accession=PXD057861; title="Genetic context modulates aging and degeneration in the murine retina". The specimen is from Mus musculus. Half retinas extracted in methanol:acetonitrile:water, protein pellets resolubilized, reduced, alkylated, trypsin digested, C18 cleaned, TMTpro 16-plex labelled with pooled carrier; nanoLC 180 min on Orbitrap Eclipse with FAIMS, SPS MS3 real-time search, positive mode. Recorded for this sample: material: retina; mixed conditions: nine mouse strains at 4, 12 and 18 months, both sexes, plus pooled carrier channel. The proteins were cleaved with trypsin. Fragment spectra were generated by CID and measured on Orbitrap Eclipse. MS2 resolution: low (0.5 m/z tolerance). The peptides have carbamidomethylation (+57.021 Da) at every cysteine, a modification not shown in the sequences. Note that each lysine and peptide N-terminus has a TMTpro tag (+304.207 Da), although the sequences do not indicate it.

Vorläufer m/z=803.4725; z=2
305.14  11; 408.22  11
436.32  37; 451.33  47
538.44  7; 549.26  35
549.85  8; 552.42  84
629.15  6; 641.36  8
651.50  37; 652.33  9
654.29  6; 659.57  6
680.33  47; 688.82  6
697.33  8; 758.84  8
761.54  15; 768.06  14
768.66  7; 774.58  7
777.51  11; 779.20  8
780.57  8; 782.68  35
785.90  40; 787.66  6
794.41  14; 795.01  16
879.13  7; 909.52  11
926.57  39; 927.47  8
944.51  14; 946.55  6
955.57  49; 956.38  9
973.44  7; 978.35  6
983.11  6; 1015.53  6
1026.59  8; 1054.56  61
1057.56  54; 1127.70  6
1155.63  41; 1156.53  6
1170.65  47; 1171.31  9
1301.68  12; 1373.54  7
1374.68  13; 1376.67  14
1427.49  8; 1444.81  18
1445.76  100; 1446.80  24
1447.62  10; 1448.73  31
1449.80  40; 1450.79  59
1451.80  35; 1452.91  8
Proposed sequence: MLMQFVTK, confident
Mods: only the fixed ones; Molecular formula: C61[13C]14H126N12[15N]4O17S2; Share of listed intensity explained: 49%; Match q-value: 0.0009; Source protein: Dynamin-1 (Dnm1, P39053); Location: 159-166; Taxon: Mus musculus; Neutral mass: 1604.930 Da; Order taken from the database: Q4-F5
What each peak is: 408.22 (a(1)), 436.32 (b(1)), 451.33 (y(1)), 549.26 (b(2)), 552.42 (y(2)), 651.50 (y(3)), 680.33 (b(3)), 780.57 (y(4)-H2O), 794.41 (precursor-H2O^2+), 909.52 (y(5)-NH3), 926.57 (y(5)), 955.57 (b(5)), 956.38 (b(5) 13C), 1026.59 (a(6)), 1054.56 (b(6)), 1057.56 (y(6)), 1127.70 (a(7)), 1155.63 (b(7)), 1156.53 (b(7) 13C), 1170.65 (y(7))